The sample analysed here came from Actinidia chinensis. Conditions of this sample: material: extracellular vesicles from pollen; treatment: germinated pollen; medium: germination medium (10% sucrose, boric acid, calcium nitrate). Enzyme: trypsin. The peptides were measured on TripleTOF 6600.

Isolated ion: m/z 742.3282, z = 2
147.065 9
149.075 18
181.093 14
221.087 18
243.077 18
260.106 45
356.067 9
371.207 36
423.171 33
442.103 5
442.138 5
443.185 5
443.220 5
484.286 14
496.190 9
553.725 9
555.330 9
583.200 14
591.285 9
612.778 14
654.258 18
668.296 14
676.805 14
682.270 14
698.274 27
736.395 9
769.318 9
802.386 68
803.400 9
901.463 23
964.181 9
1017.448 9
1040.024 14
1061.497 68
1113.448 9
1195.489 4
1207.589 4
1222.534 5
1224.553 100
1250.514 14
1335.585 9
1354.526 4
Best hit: MQYC[Carbamidomethyl]VSC[Carbamidomethyl]AIHSK, 99%
Modifications: carbamidomethylation on C4 and carbamidomethylation on C7 | Bond coverage: 9 of 11 | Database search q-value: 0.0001 | Order not fixed by the main ion series: S6-C7, S11-K12
Identified fragments:
147.065 9 ?
149.075 18 ?
181.093 14 ?
221.087 18 ?
243.077 18 b2-NH3
260.106 45 b2
356.067 9 ?
371.207 36 y3
423.171 33 b3
442.103 5 ?
442.138 5 ?
443.185 5 ?
443.220 5 ?
484.286 14 y4
496.190 9 ?
553.725 9 ?
555.330 9 y5
583.200 14 b4
591.285 9 ?
612.778 14 y10++
654.258 18 ?
668.296 14 y11-NH3++
676.805 14 y11++
682.270 14 b5
698.274 27 ?
736.395 9 ?
769.318 9 ?
802.386 68 y7
803.400 9 ?
901.463 23 y8
964.181 9 ?
1017.448 9 ?
1040.024 14 ?
1061.497 68 y9
1113.448 9 b9
1195.489 4 ?
1207.589 4 ?
1222.534 5 ?
1224.553 100 y10
1250.514 14 b10
1335.585 9 y11-NH3
1354.526 4 ?